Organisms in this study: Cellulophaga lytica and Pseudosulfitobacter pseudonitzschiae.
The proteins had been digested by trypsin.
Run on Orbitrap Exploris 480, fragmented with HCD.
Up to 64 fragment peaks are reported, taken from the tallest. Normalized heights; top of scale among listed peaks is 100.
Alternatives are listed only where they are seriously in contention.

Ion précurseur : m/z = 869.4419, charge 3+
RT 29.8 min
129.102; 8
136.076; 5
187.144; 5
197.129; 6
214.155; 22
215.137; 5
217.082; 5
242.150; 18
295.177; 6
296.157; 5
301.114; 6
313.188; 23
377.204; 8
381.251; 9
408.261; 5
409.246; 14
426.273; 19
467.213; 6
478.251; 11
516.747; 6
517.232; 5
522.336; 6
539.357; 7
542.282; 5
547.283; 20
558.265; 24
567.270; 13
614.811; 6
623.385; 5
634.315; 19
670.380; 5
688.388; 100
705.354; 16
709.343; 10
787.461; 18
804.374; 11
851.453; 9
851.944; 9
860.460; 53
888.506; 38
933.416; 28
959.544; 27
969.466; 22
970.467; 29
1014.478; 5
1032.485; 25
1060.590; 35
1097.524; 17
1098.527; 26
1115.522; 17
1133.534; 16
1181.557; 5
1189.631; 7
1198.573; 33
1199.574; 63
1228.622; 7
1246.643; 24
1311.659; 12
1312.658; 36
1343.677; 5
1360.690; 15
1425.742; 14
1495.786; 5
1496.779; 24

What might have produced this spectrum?
TDGDKSSLEVTLNGETATVPLTTEK
P(correct): 0.99
Also possible: none found

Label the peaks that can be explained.
129.102 is y1-H2O+ | 197.129 is VP internal | 217.082 is b2+ | 301.114 is NGE internal | 377.204 is y3+ | 467.213 is b9++ | 478.251 is y4+ | 516.747 is b10++ | 542.282 is PLTTE internal | 558.265 is b11-H2O++ | 567.270 is b11++ | 614.811 is b12-H2O++ | 670.380 is y6-H2O+ | 688.388 is y6+ | 709.343 is b14++ | 787.461 is y7+ | 804.374 is b8+ | 888.506 is y8+ | 933.416 is b9+ | 959.544 is y9+ | 1014.478 is b10-H2O+ | 1032.485 is b10+ | 1060.590 is y10+ | 1115.522 is b11-H2O+ | 1133.534 is b11+ | 1189.631 is y11+ | 1343.677 is y13-NH3+ | 1360.690 is y13+
Likely co-fragmented peptide: QIALLTQTYASPSTSR (2+), giving 242.150 is b2+ | 313.188 is b3+ | 426.273 is b4+ | 539.357 is b5+ | 547.283 is y5+ | 634.315 is y6+ | 705.354 is y7+ | 969.466 is y9+ | 1097.524 is y10+ | 1198.573 is y11+ | 1311.659 is y12+ | 1495.786 is y14+